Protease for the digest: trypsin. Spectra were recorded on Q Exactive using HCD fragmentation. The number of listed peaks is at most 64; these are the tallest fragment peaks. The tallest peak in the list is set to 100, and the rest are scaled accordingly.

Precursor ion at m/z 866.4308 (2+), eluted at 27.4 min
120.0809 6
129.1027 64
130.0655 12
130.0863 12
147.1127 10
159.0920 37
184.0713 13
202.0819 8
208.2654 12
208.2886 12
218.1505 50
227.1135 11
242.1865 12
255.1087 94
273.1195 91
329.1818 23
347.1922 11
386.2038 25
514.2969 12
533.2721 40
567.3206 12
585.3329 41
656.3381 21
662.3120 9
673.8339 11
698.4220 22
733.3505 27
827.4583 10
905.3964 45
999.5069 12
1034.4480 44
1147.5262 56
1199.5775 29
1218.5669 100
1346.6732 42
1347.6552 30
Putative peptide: [+57.0215]-GSALKALEGDAEWEAK 70% / something else 30%
Observed mass: 1730.847 Da
Peak identities:
- 129.1027: y(1)-H2O
- 130.0863: y(1)-NH3
- 147.1127: y(1)
- 159.0920: W immonium
- 184.0713: b(2)-H2O
- 202.0819: b(2)
- 218.1505: y(2)
- 242.1865: internal LK
- 255.1087: b(3)-H2O
- 273.1195: b(3)
- 329.1818: y(3)-H2O
- 347.1922: y(3)
- 386.2038: b(4)
- 514.2969: b(5)
- 533.2721: y(4)
- 567.3206: b(6)-H2O
- 585.3329: b(6)
- 662.3120: y(5)
- 673.8339: y(12)++
- 698.4220: b(7)
- 733.3505: y(6)
- 827.4583: b(8)
- 905.3964: y(8)
- 999.5069: b(10)
- 1034.4480: y(9)
- 1147.5262: y(10)
- 1199.5775: b(12)
- 1218.5669: y(11)
- 1346.6732: y(12)